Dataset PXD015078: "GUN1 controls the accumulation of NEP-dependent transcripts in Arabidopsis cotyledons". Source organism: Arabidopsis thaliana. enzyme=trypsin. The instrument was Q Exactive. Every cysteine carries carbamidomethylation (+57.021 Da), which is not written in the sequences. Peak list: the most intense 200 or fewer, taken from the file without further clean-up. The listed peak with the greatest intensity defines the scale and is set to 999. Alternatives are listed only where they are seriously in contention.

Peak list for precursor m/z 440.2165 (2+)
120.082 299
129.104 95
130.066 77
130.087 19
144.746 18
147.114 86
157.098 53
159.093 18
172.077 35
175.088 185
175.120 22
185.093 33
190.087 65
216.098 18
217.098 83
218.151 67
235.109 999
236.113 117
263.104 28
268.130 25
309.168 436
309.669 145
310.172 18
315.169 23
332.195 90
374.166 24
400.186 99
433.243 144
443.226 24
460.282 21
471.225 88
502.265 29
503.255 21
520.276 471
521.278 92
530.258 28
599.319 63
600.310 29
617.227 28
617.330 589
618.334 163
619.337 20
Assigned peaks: imm F = 120.08, y1-H2O = 129.10, y1-NH3 = 130.09, y1 = 147.11, int(PS-CO) = 157.10, int(PS) = 185.09, int(TN) = 216.10, y2 = 218.15, a2 = 235.11, a2 M+1 = 236.11, b2 = 263.10, y6++ = 309.17, y6++ M+1 = 309.67, y6++ M+2 = 310.17, y3-NH3 = 315.17, y3 = 332.20, int(PSTN) = 400.19, y4 = 433.24, int(PSTNA) = 471.23, y5-H2O = 502.27, y5 = 520.28, y5 M+1 = 521.28, y6-H2O = 599.32, y6 = 617.33, y6 M+1 = 618.33, y6 M+2 = 619.34
Peptide matches:
  DFPSTNAK (very strong, 99%)
Modifications: none; Elemental formula: C38H58N10O14; Theoretical neutral mass: 878.4134 Da; Precursor neutral mass: 878.418 Da